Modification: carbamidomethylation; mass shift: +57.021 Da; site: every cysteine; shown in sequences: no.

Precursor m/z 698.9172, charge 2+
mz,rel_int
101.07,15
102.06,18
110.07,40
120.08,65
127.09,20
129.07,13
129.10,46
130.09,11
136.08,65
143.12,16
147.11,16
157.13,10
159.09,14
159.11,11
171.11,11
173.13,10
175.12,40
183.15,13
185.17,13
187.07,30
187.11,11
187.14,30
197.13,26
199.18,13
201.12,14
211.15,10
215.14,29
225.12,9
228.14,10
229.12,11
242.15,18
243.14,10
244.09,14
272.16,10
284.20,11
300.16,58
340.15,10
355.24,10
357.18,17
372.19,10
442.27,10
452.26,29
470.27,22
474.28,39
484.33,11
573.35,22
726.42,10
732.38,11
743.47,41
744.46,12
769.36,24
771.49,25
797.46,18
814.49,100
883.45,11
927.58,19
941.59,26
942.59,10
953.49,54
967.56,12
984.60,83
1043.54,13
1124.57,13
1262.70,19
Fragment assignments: {"y1": 175.12, "y4": 474.28, "y5": 573.35, "y8": 814.49, "y9": 927.58, "y10": 984.60, "b2": 187.07, "b3": 300.16, "b5": 470.27, "y7-NH3": 726.42, "a3": 272.16, "a5": 442.27, "int. VGA": 228.14, "int. GIA": 242.15, "int. ILG": 284.20, "int. LGIA": 355.24, "imm E": 102.06}
Match: GEILGIAGLVGAK(+43.01)R - high, 90%
Formula: C61H109N19O18; Calculated mass: 1395.8198 Da; Backbone bonds with an ion: 8 of 13; Observed mass: 1395.820 Da; Stretches of unproven order: G1-E2, A7-L9, G11-K13

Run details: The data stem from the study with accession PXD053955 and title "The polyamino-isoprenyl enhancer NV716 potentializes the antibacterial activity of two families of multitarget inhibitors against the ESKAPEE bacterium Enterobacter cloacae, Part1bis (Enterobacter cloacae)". Material from Enterobacter cloacae was analysed. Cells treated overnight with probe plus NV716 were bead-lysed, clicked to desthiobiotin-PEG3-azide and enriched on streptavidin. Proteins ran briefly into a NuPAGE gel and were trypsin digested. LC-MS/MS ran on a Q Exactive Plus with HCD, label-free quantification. The sample: strain: ATCC 23355; material: cell lysate; extract: streptavidin enrichment of click-labelled proteins. Proteins were proteolysed with trypsin. The data come from Q Exactive Plus. The software merged each recognised isotope cluster into one peak at charge 1.